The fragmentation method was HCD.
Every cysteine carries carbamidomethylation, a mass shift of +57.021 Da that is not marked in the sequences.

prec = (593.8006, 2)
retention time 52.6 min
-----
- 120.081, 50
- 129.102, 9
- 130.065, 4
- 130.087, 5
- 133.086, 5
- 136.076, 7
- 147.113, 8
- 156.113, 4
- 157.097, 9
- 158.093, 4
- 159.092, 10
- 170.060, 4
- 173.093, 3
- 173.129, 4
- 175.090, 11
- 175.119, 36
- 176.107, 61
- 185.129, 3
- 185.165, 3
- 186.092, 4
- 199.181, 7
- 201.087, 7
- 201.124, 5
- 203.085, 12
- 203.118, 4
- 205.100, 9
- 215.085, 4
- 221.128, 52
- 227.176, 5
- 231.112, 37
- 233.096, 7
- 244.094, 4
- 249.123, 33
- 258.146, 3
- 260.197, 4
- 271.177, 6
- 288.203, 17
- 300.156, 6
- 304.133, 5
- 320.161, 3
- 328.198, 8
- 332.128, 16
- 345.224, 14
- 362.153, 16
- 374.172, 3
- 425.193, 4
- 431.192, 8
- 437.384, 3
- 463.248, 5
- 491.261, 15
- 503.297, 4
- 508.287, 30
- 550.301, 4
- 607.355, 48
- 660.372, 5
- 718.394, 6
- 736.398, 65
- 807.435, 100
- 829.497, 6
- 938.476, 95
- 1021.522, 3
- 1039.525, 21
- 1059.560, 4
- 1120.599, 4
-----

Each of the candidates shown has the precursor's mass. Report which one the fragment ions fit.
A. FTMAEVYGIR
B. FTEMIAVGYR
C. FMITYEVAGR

A fits best. Matched b and y ions: 10 for A, 4 for B and 2 for C.

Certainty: almost certain
Explained peaks: 807.44 y7; 938.48 y8; 736.40 y6; 221.13 a2; 120.08 Imm-F; 607.36 y5; 231.11 b2-H2O; 175.12 y1; 249.12 b2; 508.29 y4; 1039.53 y9; 288.20 y2; 362.15 b3-H2O; 332.13 internal MAE; 491.26 y4-NH3; 345.22 y3; 203.09 internal MA; 175.09 internal MA-CO; 205.10 internal TM-CO; 431.19 internal MAEV; 328.20 y3-NH3; 201.09 internal AE; 136.08 Imm-Y; 233.10 internal TM; 271.18 y2-NH3; 718.39 y6-H2O; 300.16 internal AEV; 304.13 internal TMA; 158.09 y1-NH3; 215.09 internal TM-H2O; 320.16 internal VYG; 1021.52 y9-H2O; 173.09 internal AE-CO